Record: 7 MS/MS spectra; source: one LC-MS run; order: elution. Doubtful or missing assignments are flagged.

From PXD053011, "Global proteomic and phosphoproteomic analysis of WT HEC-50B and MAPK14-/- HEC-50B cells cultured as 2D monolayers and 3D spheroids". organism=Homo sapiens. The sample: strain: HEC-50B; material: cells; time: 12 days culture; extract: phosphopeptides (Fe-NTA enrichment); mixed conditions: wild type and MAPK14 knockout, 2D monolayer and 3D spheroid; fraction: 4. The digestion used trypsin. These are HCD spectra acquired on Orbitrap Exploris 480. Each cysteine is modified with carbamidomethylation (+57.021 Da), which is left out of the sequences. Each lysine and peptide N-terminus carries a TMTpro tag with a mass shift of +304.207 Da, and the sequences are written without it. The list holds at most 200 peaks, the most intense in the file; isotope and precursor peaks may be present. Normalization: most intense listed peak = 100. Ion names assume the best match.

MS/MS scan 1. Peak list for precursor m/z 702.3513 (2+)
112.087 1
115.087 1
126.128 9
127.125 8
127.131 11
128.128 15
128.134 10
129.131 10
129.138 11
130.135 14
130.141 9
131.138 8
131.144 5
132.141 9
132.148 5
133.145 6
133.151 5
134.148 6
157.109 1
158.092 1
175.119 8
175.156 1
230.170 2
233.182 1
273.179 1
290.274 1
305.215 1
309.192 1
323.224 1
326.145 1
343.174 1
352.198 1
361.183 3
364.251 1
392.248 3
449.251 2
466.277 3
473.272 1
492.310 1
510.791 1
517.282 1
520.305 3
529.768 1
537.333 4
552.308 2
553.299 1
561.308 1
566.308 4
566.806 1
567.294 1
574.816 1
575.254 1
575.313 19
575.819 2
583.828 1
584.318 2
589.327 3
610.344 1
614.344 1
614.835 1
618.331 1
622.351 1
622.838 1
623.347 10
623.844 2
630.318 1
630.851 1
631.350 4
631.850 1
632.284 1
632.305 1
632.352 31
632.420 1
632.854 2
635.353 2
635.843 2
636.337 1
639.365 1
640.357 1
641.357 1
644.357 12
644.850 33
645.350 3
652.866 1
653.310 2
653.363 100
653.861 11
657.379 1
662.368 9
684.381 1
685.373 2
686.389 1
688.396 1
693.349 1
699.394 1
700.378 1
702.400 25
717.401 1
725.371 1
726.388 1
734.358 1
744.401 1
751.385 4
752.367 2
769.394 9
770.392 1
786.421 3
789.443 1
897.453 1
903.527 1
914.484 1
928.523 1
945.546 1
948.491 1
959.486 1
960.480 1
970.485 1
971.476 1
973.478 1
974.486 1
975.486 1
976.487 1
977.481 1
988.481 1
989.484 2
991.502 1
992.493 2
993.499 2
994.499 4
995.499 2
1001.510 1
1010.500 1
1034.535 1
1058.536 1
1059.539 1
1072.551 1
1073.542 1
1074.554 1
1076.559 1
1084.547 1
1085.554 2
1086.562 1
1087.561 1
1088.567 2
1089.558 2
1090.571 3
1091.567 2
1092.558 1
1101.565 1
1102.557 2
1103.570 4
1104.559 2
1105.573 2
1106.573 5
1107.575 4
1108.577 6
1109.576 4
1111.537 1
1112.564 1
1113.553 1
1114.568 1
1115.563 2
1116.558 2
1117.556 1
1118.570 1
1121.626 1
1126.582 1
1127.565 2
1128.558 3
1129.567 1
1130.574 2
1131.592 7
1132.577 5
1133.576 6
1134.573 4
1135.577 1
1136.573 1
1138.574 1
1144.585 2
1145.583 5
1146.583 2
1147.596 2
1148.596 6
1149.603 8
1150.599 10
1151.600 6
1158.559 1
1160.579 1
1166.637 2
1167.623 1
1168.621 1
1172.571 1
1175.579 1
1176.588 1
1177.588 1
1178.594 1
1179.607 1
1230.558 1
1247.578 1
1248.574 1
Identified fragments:
175.119 y1+
361.183 y3+
517.282 y4+
618.331 y5+
717.401 y6+
392.248 b1+
520.305 b2+
157.109 y1-H2O+
158.092 y1-NH3+
343.174 y3-H2O+
699.394 y6-H2O+
700.378 y6-NH3+
786.421 y7-H3PO4+
914.484 y8-H3PO4+
589.327 b3-H3PO4+
688.396 b4-H3PO4+
789.443 b5-H3PO4+
945.546 b6-H3PO4+
473.272 b6-H3PO4++
566.308 b8-H3PO4++
364.251 a1+
492.310 a2+
653.363 precursor-H3PO4++
693.349 precursor-H2O++
112.087 immonium R-NH3
305.215 whole tag
126.128 reporter
127.125 reporter
127.131 reporter
128.128 reporter
128.134 reporter
129.131 reporter
129.138 reporter
130.135 reporter
130.141 reporter
131.138 reporter
131.144 reporter
132.141 reporter
132.148 reporter
133.145 reporter
133.151 reporter
134.148 reporter
566.806 b8-H3PO4++ iso1
653.861 precursor-H3PO4++ iso1
Candidate: SQS(+79.97)VTRGER
Confidence: 0.95
Cleavages seen: 7 of 8
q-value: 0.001
Neutral mass: 1402.688 Da

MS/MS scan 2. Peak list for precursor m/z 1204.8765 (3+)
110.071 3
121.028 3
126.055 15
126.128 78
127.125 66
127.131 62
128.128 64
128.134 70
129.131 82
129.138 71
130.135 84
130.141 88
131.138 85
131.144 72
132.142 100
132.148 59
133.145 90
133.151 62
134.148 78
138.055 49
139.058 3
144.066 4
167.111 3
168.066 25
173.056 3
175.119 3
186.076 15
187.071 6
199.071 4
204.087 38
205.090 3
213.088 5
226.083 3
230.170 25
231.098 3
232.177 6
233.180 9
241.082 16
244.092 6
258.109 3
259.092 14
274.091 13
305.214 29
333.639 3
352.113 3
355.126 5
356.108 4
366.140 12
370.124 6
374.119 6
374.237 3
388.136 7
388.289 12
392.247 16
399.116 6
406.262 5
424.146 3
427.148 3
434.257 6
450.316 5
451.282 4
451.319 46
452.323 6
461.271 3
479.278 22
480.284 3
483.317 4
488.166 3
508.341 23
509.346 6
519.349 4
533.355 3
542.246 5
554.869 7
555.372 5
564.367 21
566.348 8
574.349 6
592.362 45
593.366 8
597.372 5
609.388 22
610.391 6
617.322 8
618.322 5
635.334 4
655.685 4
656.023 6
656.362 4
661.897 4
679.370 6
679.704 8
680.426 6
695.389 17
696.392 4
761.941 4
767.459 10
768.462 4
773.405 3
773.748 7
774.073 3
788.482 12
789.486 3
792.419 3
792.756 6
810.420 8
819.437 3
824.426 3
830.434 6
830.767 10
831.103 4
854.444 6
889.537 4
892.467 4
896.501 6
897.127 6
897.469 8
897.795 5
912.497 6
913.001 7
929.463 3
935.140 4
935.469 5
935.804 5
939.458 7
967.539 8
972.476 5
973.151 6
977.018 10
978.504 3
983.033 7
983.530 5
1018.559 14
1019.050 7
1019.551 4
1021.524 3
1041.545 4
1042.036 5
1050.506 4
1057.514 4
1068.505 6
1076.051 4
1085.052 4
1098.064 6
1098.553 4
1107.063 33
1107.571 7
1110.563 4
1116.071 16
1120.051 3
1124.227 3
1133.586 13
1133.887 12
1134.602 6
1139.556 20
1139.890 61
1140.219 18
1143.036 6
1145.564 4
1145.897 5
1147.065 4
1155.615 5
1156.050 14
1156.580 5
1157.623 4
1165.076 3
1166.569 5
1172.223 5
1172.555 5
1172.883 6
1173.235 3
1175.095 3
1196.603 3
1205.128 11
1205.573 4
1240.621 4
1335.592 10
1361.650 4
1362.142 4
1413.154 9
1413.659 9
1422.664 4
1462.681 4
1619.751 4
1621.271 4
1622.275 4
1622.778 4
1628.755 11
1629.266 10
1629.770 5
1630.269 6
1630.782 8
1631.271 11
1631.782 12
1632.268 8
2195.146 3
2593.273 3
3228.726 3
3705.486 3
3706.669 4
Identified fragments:
451.319 y1+
566.348 y2+
695.389 y3+
810.420 y4+
939.458 y5+
1068.505 y6+
392.247 b1+
479.278 b2+
592.362 b3+
788.482 b5+
889.537 b6+
912.497 b11++
977.018 b12++
1041.545 b13++
461.271 b2-H2O+
574.349 b3-H2O+
1076.051 b14-H3PO4++
451.282 a2+
564.367 a3+
1172.223 precursor-H3PO4+++
356.108 int(EDE-H2O)
370.124 int(EEE-H2O)
374.119 int(EDE)
388.136 int(EEE)
542.246 int(PVTED)
305.214 whole tag
126.128 reporter
127.125 reporter
127.131 reporter
128.128 reporter
128.134 reporter
129.131 reporter
129.138 reporter
130.135 reporter
130.141 reporter
131.138 reporter
131.144 reporter
132.142 reporter
132.148 reporter
133.145 reporter
133.151 reporter
134.148 reporter
452.323 y1+ iso1
480.284 b2+ iso1
593.366 b3+ iso1
696.392 y3+ iso1
789.486 b5+ iso1
913.001 b11++ iso1
1172.555 precursor-H3PO4+++ iso1
1172.883 precursor-H3PO4+++ iso2
Candidate: SSLPVTEDEKEEES(+79.97)S(+79.97)EEEDEDK
Confidence: 0.99
Cleavages seen: 14 of 21
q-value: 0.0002
Neutral mass: 3611.608 Da

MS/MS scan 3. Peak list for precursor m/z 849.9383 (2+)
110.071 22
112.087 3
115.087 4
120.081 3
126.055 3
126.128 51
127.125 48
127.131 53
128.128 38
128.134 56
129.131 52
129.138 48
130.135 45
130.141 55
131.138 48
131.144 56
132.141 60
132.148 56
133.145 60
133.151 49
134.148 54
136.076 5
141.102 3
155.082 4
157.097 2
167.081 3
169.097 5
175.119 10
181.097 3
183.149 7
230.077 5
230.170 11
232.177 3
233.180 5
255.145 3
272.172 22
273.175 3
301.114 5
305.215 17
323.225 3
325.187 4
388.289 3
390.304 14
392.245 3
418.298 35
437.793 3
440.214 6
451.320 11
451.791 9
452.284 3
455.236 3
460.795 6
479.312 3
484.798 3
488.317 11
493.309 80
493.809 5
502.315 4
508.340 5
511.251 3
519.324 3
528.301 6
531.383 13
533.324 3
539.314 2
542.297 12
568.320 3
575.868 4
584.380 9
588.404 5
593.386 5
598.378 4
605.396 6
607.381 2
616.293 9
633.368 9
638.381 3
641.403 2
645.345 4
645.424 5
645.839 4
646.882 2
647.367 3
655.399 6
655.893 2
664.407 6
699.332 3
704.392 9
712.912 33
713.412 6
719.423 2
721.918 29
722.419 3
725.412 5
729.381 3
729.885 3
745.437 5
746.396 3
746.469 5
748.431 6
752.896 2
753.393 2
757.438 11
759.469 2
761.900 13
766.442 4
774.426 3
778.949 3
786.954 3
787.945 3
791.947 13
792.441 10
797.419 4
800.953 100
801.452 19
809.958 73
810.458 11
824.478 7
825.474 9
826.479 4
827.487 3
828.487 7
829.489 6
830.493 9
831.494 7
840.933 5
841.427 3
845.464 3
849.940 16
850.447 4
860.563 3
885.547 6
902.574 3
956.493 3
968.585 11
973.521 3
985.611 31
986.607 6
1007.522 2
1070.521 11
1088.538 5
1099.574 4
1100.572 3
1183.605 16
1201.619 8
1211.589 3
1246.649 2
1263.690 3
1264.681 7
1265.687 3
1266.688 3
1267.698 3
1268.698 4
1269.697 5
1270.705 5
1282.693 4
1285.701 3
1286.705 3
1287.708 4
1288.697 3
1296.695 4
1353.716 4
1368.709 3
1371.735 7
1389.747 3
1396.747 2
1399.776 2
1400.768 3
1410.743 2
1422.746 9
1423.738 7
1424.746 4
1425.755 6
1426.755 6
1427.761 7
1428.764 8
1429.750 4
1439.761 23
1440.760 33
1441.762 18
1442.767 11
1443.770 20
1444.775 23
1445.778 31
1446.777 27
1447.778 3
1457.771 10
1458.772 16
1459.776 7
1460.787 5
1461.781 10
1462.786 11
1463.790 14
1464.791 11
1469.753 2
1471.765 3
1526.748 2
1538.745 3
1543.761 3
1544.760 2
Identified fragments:
616.293 y6+
418.298 b1+
531.383 b2+
588.404 b3+
645.424 b4+
746.469 b5+
902.574 b6+
451.791 b6++
542.297 b7++
647.367 b9++
704.392 b10++
761.900 b11++
797.419 b12++
699.332 y7-H3PO4+
1070.521 y11-H3PO4+
1183.605 y12-H3PO4+
885.547 b6-NH3+
985.611 b7-H3PO4+
493.309 b7-H3PO4++
598.378 b9-H3PO4++
1389.747 b10-H2O+
655.399 b10-H3PO4++
712.912 b11-H3PO4++
752.896 b11-H2O++
748.431 b12-H3PO4++
390.304 a1+
800.953 precursor-H3PO4++
840.933 precursor-H2O++
849.940 precursor++
301.114 int(NDA)
325.187 int(PIN)
440.214 int(PIND)
511.251 int(PINDA)
112.087 immonium R-NH3
305.215 whole tag
126.128 reporter
127.125 reporter
127.131 reporter
128.128 reporter
128.134 reporter
129.131 reporter
129.138 reporter
130.135 reporter
130.141 reporter
131.138 reporter
131.144 reporter
132.141 reporter
132.148 reporter
133.145 reporter
133.151 reporter
134.148 reporter
493.809 b7-H3PO4++ iso1
713.412 b11-H3PO4++ iso1
753.393 b11-H2O++ iso1
801.452 precursor-H3PO4++ iso1
850.447 precursor++ iso1
986.607 b7-H3PO4+ iso1
Candidate: LLGGTRT(+79.97)PINDAS
Confidence: 0.99
Cleavages seen: 11 of 12
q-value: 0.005
Neutral mass: 1697.862 Da

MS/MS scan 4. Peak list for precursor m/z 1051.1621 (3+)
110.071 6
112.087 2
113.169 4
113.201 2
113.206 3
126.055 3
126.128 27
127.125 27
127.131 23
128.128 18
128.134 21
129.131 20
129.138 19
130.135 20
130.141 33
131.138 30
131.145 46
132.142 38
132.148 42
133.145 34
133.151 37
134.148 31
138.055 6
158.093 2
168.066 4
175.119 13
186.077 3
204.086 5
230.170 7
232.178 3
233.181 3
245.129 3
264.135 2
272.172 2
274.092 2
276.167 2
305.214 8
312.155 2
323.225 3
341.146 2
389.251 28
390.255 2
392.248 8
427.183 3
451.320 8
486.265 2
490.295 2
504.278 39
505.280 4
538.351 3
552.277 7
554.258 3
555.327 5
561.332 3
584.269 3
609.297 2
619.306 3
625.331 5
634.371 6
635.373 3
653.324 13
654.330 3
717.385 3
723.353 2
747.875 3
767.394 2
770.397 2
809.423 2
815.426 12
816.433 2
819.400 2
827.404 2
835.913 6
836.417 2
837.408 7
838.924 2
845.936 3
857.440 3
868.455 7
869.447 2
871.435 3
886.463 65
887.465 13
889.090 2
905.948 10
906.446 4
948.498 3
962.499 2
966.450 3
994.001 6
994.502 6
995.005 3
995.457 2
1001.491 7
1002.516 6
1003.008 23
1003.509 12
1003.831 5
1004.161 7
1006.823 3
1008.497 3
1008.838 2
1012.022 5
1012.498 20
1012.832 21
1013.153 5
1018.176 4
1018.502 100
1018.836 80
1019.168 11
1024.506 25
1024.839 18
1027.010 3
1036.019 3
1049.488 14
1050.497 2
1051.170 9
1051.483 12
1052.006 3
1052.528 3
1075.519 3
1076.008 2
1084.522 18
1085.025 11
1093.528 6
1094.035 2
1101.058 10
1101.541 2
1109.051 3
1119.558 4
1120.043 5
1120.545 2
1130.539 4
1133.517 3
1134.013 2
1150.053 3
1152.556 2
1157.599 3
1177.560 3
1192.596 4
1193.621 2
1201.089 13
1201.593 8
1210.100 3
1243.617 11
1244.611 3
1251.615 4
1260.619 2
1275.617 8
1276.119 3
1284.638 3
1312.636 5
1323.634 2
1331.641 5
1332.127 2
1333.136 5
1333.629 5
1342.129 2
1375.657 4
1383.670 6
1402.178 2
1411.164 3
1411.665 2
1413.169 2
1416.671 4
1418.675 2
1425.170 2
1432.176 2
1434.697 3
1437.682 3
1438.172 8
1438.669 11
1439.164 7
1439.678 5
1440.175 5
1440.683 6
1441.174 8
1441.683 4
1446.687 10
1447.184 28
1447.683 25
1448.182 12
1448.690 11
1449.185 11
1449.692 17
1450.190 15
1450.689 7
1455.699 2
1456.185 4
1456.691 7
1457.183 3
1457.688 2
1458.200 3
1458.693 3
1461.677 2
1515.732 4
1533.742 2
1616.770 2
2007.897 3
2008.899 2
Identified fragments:
175.119 y1+
276.167 y2+
389.251 y3+
504.278 y4+
619.306 y5+
815.426 y7+
886.463 y8+
1001.491 y9+
1130.539 y10+
1243.617 y11+
392.248 b1+
552.277 b2+
653.324 b3+
837.408 b5+
1049.488 b7+
835.913 b12++
871.435 b13++
1133.517 b17++
158.093 y1-NH3+
486.265 y4-H2O+
868.455 y8-H2O+
1312.636 y12-H3PO4+
1383.670 y13-H3PO4+
770.397 y14-H3PO4++
838.924 y15-H3PO4++
1003.008 y18-H3PO4++
1109.051 y20-H3PO4++
1152.556 y21-H3PO4++
1201.089 y22-H3PO4++
1251.615 y23-H3PO4++
1331.641 y24-H3PO4++
819.400 b5-H2O+
827.404 b12-NH3++
905.948 b14-H3PO4++
1027.010 b16-H3PO4++
1084.522 b17-H3PO4++
1120.043 b18-H3PO4++
1275.617 b21-H3PO4++
1333.136 b22-H3PO4++
625.331 a3+
1018.502 precursor-H3PO4+++
312.155 int(PVD)
341.146 int(PDQ)
427.183 int(PVDD)
110.071 immonium H
112.087 immonium R-NH3
305.214 whole tag
126.128 reporter
127.125 reporter
127.131 reporter
128.128 reporter
128.134 reporter
129.131 reporter
129.138 reporter
130.135 reporter
130.141 reporter
131.138 reporter
131.145 reporter
132.142 reporter
132.148 reporter
133.145 reporter
133.151 reporter
134.148 reporter
390.255 y3+ iso1
505.280 y4+ iso1
654.330 b3+ iso1
816.433 y7+ iso1
836.417 b12++ iso1
887.465 y8+ iso1
906.446 b14-H3PO4++ iso1
1003.509 y18-H3PO4++ iso1
1018.836 precursor-H3PO4+++ iso1
1019.168 precursor-H3PO4+++ iso2
1050.497 b7+ iso1
1085.025 b17-H3PO4++ iso1
1120.545 b18-H3PO4++ iso1
1134.013 b17++ iso1
1201.593 y22-H3PO4++ iso1
1244.611 y11+ iso1
1276.119 b21-H3PO4++ iso1
1333.629 b22-H3PO4++ iso1
Candidate: SCTPSPDQISHRAS(+79.97)LEDAPVDDLTR
Confidence: 0.99
Cleavages seen: 17 of 24
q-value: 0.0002
Neutral mass: 3150.464 Da

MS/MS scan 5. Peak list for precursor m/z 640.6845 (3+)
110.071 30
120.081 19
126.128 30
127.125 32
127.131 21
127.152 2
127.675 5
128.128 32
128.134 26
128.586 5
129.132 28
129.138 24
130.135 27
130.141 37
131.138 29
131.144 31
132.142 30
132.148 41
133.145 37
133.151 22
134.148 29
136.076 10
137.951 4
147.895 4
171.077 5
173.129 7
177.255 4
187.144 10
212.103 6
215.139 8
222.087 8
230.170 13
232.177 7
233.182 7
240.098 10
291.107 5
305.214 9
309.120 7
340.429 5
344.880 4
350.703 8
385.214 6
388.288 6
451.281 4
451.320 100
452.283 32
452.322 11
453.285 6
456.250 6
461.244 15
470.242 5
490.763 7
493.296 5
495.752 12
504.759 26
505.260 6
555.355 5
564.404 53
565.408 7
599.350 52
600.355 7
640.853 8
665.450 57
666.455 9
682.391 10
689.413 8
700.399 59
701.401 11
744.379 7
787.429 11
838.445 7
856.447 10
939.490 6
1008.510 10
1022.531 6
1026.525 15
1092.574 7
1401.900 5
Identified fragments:
451.320 y1+
564.404 y2+
665.450 y3+
452.283 b1+
599.350 b2+
700.399 b3+
787.429 b4+
682.391 b3-H2O+
856.447 b5-H3PO4+
187.144 int(LT-CO)
215.139 int(LT)
120.081 immonium F
305.214 whole tag
126.128 reporter
127.125 reporter
127.131 reporter
128.128 reporter
128.134 reporter
129.132 reporter
129.138 reporter
130.135 reporter
130.141 reporter
131.138 reporter
131.144 reporter
132.142 reporter
132.148 reporter
133.145 reporter
133.151 reporter
134.148 reporter
452.322 y1+ iso1
453.285 b1+ iso1
565.408 y2+ iso1
600.355 b2+ iso1
666.455 y3+ iso1
701.401 b3+ iso1
Candidate: FFTSS(+79.97)TSLTLK
Confidence: 0.45
Also possible: FFTSSTS(+79.97)LTLK (0.30); FFTSST(+79.97)SLTLK (0.15); FFTS(+79.97)STSLTLK (0.05)
The peaks do not settle the modification site.
Neutral mass: 1919.032 Da

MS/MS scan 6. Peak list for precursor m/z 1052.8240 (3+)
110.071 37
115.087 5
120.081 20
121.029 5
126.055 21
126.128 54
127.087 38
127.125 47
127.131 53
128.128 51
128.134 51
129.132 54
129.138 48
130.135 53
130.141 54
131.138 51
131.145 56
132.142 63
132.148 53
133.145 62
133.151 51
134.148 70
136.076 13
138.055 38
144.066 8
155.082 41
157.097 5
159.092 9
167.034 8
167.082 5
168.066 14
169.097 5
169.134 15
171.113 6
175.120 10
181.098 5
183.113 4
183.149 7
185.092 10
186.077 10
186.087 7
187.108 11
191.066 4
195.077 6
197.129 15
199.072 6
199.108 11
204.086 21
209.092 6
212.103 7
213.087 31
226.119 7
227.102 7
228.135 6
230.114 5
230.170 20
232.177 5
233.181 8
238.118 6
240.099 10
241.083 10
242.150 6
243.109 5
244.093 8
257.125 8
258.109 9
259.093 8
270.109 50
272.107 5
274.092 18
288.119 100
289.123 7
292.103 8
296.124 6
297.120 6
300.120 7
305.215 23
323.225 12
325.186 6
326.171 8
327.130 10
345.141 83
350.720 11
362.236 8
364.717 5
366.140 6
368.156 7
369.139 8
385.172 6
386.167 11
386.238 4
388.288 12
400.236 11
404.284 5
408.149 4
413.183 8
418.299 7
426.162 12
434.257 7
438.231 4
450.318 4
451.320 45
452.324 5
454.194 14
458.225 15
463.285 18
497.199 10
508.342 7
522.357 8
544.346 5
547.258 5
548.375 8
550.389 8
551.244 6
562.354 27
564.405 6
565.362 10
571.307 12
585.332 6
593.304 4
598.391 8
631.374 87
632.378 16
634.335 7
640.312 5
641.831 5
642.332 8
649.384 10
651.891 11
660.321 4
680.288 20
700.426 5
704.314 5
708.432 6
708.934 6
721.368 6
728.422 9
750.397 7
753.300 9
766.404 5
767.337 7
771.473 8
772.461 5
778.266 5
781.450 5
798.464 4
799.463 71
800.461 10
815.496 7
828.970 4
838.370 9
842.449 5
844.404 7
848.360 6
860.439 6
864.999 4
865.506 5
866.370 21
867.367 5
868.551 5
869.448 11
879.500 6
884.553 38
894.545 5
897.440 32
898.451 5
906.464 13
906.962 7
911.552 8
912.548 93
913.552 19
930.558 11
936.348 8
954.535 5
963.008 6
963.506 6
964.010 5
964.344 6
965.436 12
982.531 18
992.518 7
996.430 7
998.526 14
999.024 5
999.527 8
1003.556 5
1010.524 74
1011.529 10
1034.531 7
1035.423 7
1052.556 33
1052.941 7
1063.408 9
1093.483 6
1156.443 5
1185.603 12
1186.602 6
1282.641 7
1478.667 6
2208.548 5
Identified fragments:
191.066 y2+
288.119 y3+
345.141 y4+
458.225 y5+
571.307 y6+
362.236 b1+
463.285 b2+
562.354 b3+
897.440 b6+
1010.524 b7+
270.109 y3-H2O+
327.130 y4-H2O+
544.346 b3-H2O+
631.374 b4-H3PO4+
728.422 b5-H3PO4+
799.463 b6-H3PO4+
912.548 b7-H3PO4+
992.518 b7-H2O+
869.448 a6+
982.531 a7+
127.087 int(GP-CO)
155.082 int(GP)
169.097 int(PA)
171.113 int(LG)
181.098 int(PT-H2O)
185.092 int(PD-CO)
186.087 int(QG)
199.108 int(PT)
209.092 int(PE-H2O)
213.087 int(PD)
227.102 int(PE)
228.135 int(VQ)
230.114 int(QE-CO)
240.099 int(QE-H2O)
242.150 int(GAL)
257.125 int(QGA)
258.109 int(QE)
368.156 int(QEQ-H2O)
385.172 int(PTGE)
386.167 int(QEQ)
413.183 int(PEW)
640.312 int(PEWVQ)
159.092 immonium W
305.215 whole tag
126.128 reporter
127.125 reporter
127.131 reporter
128.128 reporter
128.134 reporter
129.132 reporter
129.138 reporter
130.135 reporter
130.141 reporter
131.138 reporter
131.145 reporter
132.142 reporter
132.148 reporter
133.145 reporter
133.151 reporter
134.148 reporter
289.123 y3+ iso1
632.378 b4-H3PO4+ iso1
800.461 b6-H3PO4+ iso1
898.451 b6+ iso1
913.552 b7-H3PO4+ iso1
1011.529 b7+ iso1
Candidate: GTVS(+79.97)PALPTGES(+79.97)PEWVQEQGALLGPDG
Confidence: 0.85
Also possible: something else (0.15)
Cleavages seen: 10 of 26
Neutral mass: 3155.450 Da

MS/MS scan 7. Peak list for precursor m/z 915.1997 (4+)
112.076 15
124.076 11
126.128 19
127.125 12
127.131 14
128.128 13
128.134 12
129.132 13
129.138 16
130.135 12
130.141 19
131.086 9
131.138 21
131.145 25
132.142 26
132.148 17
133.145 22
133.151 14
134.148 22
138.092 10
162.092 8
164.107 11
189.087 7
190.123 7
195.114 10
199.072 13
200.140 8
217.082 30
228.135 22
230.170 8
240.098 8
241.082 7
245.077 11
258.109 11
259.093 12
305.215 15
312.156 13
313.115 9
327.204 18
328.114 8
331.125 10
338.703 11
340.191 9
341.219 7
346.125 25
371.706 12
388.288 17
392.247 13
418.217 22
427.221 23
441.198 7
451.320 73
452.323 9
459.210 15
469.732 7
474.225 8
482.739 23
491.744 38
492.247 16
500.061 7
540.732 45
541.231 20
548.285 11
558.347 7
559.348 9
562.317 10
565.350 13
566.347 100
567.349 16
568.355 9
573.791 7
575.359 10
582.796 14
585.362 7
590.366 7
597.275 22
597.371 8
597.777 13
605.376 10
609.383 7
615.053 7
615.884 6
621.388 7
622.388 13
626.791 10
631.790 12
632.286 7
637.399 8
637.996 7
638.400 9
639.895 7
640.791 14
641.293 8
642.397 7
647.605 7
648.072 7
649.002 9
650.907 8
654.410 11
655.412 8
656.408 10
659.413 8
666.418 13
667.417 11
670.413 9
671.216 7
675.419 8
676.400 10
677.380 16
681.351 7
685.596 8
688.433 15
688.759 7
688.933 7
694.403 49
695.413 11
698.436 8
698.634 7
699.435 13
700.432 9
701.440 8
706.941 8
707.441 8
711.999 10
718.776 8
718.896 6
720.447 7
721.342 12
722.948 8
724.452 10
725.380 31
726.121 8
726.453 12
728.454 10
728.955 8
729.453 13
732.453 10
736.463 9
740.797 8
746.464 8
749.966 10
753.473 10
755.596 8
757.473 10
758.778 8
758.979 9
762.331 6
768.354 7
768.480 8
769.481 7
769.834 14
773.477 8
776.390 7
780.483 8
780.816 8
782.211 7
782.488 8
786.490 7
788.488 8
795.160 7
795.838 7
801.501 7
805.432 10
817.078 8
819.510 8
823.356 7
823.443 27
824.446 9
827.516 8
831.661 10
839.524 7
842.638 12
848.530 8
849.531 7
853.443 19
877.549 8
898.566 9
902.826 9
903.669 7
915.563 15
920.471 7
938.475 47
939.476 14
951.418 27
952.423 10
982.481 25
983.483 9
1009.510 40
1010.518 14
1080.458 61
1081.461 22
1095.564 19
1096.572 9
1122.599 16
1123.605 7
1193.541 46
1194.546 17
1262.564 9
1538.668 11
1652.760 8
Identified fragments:
451.320 y1+
566.347 y2+
694.403 y3+
823.443 y4+
938.475 y5+
1009.510 y6+
1122.599 y7+
392.247 b1+
823.356 b4+
951.418 b5+
1080.458 b6+
1193.541 b7+
1538.668 b10+
676.400 y3-H2O+
677.380 y3-NH3+
338.703 y3-H2O++
805.432 y4-H2O+
920.471 y5-H2O+
562.317 b3-H3PO4+
725.380 b4-H3PO4+
853.443 b5-H3PO4+
982.481 b6-H3PO4+
1095.564 b7-H3PO4+
1262.564 b8-H2O+
189.087 int(SE-CO)
199.072 int(SE-H2O)
200.140 int(VQ-CO)
217.082 int(SE)
228.135 int(VQ)
240.098 int(QE-H2O)
241.082 int(EE-H2O)
245.077 int(DE)
258.109 int(QE)
259.093 int(EE)
313.115 int(ENS-H2O)
327.204 int(VQV)
328.114 int(SEE-H2O)
331.125 int(ENS)
341.219 int(LVQ)
346.125 int(SEE)
459.210 int(ELSE)
305.215 whole tag
126.128 reporter
127.125 reporter
127.131 reporter
128.128 reporter
128.134 reporter
129.132 reporter
129.138 reporter
130.135 reporter
130.141 reporter
131.138 reporter
131.145 reporter
132.142 reporter
132.148 reporter
133.145 reporter
133.151 reporter
134.148 reporter
452.323 y1+ iso1
567.349 y2+ iso1
568.355 y2+ iso2
824.446 y4+ iso1
939.476 y5+ iso1
952.423 b5+ iso1
983.483 b6-H3PO4+ iso1
1010.518 y6+ iso1
1081.461 b6+ iso1
1096.572 b7-H3PO4+ iso1
1123.605 y7+ iso1
1194.546 b7+ iso1
Candidate: STS(+79.97)YQELSEELVQVVENSELADEQDK
Confidence: 0.65
Also possible: ST(+79.97)SYQELSEELVQVVENSELADEQDK (0.20)
The peaks do not settle the modification site.
Neutral mass: 3656.770 Da